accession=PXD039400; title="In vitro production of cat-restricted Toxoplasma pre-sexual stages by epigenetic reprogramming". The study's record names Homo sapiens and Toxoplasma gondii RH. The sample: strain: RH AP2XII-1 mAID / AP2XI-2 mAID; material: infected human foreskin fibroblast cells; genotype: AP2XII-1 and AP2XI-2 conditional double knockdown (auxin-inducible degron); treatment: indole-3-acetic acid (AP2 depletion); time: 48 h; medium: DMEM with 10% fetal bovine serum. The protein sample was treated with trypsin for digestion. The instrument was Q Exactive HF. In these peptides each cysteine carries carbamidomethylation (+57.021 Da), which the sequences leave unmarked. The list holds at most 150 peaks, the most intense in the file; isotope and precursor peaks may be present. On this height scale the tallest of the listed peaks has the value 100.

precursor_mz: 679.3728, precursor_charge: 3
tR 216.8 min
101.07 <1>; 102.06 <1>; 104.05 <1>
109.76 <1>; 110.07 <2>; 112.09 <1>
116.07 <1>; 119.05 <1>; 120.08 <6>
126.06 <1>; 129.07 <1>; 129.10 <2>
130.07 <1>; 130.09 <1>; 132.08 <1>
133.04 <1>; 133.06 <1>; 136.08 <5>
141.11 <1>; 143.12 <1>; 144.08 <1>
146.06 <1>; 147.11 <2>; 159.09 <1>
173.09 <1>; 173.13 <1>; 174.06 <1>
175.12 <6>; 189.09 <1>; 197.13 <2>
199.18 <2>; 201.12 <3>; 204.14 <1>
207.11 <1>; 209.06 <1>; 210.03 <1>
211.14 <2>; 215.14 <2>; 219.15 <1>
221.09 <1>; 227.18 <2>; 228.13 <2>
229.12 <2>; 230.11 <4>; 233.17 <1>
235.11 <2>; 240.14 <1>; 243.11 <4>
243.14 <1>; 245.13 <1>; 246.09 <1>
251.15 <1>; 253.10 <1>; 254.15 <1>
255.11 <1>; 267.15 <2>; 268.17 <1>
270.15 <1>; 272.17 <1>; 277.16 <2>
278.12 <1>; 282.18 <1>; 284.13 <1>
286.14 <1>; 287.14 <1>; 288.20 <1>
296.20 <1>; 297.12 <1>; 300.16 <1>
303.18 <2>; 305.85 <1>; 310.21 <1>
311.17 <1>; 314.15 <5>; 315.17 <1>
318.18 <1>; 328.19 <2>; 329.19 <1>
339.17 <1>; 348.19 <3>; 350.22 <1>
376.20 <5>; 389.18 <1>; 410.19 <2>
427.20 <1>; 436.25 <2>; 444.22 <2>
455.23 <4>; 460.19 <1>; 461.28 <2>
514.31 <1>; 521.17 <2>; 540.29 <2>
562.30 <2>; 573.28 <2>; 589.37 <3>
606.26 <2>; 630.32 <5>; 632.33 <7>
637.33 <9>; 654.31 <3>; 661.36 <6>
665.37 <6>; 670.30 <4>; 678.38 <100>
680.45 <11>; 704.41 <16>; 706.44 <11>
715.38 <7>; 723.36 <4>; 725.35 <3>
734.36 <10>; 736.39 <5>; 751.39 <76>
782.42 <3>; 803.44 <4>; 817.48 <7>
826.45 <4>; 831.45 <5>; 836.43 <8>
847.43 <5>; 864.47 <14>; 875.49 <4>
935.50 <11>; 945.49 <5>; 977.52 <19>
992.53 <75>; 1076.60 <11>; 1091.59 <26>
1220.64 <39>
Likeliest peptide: NQAYLLIEVGALPNIHDR - 0.99
Elemental formula: C91H146N26O27; Share of listed intensity explained: 47%; Bonds covered: 11 of 17; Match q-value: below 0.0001; Precursor neutral mass: 2035.097 Da; Order not shown by the fragments: N1-Q2, Y4-I7, P13-N14, H16-D17
Fragment assignments: 175.12 -> y1, 427.20 -> y3, 540.29 -> y4, 751.39 -> y6, 376.20 -> y6 2+, 864.47 -> y7, 935.50 -> y8, 992.53 -> y9, 1091.59 -> y10, 1220.64 -> y11, 243.11 -> b2, 314.15 -> b3, 734.36 -> y6-NH3, 297.12 -> b3-NH3, 460.19 -> b4-NH3, 129.07 -> int. GA, 199.18 -> int. LL-CO, 201.12 -> int. EV-CO, 211.14 -> int. LP, 215.14 -> int. IE-CO, 227.18 -> int. LL, 228.13 -> int. NI, 229.12 -> int. EV, 243.14 -> int. IE, 251.15 -> int. IH, 253.10 -> int. HD, 277.16 -> int. YL, 282.18 -> int. ALP, 286.14 -> int. EVG, 348.19 -> int. AYL, 461.28 -> int. AYLL, 101.07 -> immonium Q, 102.06 -> immonium E, 110.07 -> immonium H, 112.09 -> immonium R-NH3, 136.08 -> immonium Y